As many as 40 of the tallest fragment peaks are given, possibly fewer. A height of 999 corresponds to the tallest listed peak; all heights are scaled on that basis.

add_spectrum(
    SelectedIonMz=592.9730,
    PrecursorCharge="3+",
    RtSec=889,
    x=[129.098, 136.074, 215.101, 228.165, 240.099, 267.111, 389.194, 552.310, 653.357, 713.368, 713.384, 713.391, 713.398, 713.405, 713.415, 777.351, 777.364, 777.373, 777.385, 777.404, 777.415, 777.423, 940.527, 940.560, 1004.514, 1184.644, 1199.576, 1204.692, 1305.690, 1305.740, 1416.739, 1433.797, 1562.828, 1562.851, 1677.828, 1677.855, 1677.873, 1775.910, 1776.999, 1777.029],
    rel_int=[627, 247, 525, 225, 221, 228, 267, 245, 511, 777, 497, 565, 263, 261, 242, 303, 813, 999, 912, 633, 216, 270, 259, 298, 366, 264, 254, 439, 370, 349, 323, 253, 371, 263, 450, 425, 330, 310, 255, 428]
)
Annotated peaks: y6 = 777.373, y6^2 = 389.194, y8 +KV = 1004.514, y9^2 +V = 552.310, y10 +T = 1204.692, y11 +T = 1305.690, y11^2 = 653.357, y12 +Q = 1433.797, y13 +E = 1562.828, y14 +D = 1677.828, b2 +VD = 215.101, y6-CH4SO = 713.384, y12-NH3 = 1416.739
Peptide matches:
* VDEQTTVKVPMM[Oxidation]NRL, probability 55%
* VDEQTTVKVPM[Oxidation]MNRL, probability 45%
Positional isomers that this scan does not fully resolve.
From protein: Alpha-1-antiproteinase (SERPINA1, P34955)
Precursor neutral mass: 1775.897 Da

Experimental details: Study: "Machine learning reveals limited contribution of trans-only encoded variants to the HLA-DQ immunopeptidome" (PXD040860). In terms of species, the sample is from Homo sapiens. Conditions of this sample: run type: fraction series; strain: IHW09060; material: HLA-homozygous B lymphoblastoid cells; medium: RPMI with 15% fetal bovine serum and sodium pyruvate; extract: HLA-DQ-bound peptides (SPVL3 antibody affinity eluate); fraction: RP-HPLC fraction 21. Enzyme: none (no digestion step). The mass spectrometer was TripleTOF 5600.